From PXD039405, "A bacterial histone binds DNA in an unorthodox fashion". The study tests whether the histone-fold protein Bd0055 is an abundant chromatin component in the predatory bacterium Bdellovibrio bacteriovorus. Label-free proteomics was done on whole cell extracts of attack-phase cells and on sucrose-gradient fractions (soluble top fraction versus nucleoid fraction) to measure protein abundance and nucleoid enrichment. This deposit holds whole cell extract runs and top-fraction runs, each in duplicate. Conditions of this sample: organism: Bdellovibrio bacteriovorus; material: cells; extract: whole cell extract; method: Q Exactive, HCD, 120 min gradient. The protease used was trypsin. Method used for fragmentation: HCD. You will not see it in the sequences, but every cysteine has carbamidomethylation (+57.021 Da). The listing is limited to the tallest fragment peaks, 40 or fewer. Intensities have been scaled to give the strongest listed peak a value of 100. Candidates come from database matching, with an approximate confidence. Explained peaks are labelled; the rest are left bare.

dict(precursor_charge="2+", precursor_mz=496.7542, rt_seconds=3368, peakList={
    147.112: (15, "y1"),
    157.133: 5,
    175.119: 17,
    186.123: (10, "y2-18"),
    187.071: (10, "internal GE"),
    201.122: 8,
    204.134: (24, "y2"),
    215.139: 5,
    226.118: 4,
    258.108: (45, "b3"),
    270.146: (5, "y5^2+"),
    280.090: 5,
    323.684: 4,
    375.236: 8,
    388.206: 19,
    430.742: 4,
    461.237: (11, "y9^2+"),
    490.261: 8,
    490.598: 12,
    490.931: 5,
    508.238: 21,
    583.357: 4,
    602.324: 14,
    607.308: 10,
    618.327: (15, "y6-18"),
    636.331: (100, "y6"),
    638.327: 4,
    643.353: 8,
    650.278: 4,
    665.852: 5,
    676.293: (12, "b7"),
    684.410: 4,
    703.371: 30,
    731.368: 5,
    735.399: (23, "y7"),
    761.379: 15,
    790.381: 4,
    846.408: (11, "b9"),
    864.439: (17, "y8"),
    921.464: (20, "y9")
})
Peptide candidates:
- AGEVPEAIGK, carrying a sodium ion in place of a proton (+21.982 Da) at an undetermined site (confidence 90%)
Protein: Small ribosomal subunit protein uS5 (rpsE, Q6MJ29)
Location: 53-62
Taxon: Bdellovibrio bacteriovorus
Observed mass: 991.494 Da